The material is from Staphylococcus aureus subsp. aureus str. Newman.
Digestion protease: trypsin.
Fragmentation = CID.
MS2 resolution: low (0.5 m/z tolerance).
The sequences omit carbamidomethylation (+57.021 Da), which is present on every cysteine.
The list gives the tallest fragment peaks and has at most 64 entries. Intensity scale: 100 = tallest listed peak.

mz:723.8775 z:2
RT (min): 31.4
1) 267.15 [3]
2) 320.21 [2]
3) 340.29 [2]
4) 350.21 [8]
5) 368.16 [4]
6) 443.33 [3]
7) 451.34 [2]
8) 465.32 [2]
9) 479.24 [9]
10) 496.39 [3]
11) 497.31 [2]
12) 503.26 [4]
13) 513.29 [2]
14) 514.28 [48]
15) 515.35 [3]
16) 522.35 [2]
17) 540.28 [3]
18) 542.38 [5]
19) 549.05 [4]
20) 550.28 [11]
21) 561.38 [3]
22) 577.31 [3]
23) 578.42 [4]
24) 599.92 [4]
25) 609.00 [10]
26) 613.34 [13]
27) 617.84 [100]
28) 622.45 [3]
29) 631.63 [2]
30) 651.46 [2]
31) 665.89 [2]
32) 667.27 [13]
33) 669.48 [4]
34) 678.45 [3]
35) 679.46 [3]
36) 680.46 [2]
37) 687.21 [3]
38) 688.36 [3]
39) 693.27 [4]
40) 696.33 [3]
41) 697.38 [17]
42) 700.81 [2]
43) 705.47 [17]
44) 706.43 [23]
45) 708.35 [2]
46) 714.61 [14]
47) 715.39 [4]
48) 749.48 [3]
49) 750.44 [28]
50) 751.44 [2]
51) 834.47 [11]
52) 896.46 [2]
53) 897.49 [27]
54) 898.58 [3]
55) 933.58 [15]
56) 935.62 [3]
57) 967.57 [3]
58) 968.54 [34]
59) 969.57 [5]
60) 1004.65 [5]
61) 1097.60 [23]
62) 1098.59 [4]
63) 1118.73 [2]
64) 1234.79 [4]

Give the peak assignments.
443.33 y4; 514.28 y5; 613.34 y6; 750.44 y7; 897.49 y8; 968.54 y9; 1097.60 y10; 617.84 y11^2+; 667.27 y12^2+; 350.21 b3; 479.24 b4; 550.28 b5; 697.38 b6; 834.47 b7; 933.58 b8; 1004.65 b9; 1118.73 b10; 609.00 y11-H2O^2+; 451.34 a4; 522.35 a5; 515.35 y5 isotope; 751.44 y7 isotope; 898.58 y8 isotope; 969.57 y9 isotope; 1098.59 y10 isotope

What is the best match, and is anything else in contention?
* IVHEAFHVANSGR(+10.01), probability 99%

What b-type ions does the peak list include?
b3, b4, b5, b6, b7, b8, b9 and b10.

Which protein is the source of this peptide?
Acetolactate synthase (ilvB, A0A0H3K9N7), residues 171 to 183.

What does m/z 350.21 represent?
Ion b3 is the peak at m/z 350.21: the first 3 residues (IVH), charge 1+.